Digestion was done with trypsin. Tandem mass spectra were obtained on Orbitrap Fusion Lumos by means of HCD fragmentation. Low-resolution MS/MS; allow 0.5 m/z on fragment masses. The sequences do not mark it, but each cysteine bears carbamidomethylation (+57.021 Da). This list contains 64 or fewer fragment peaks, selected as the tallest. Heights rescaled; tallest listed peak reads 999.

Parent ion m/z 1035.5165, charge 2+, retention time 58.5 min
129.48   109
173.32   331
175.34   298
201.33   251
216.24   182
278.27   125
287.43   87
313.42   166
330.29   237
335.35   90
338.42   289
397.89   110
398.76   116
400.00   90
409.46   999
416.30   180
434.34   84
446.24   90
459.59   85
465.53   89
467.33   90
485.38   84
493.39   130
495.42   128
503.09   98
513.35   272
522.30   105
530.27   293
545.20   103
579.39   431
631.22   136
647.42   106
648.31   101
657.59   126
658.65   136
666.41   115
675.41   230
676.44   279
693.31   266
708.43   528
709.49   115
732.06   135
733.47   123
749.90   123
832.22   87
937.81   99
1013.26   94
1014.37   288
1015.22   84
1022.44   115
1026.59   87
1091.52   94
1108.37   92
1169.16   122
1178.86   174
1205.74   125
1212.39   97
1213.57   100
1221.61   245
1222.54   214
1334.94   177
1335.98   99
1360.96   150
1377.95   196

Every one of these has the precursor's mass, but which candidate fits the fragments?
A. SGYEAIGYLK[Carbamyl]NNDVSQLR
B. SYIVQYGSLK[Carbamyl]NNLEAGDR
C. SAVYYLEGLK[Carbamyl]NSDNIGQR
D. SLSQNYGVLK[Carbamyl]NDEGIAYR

The answer is SLSQNYGVLK[Carbamyl]NDEGIAYR, option D. In terms of matched b and y ions, the counts are 3 for A, 3 for B, 1 for C and 15 for D.

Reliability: 0.90
Peak identities: 409.46 -> y3, 708.43 -> y6, 579.39 -> y5, 173.32 -> a2, 175.34 -> y1, 530.27 -> b5, 338.42 -> y2, 676.44 -> b6-NH3, 513.35 -> b5-NH3, 693.31 -> b6, 201.33 -> b2, 1221.61 -> y10, 675.41 -> b6-H2O, 1222.54 -> y10 isotope, 1377.95 -> y12, 416.30 -> b4, 733.47 -> b7-NH3, 709.49 -> y6 isotope, 522.30 -> y4, 1091.52 -> y9-NH3, 1026.59 -> precursor-H2O++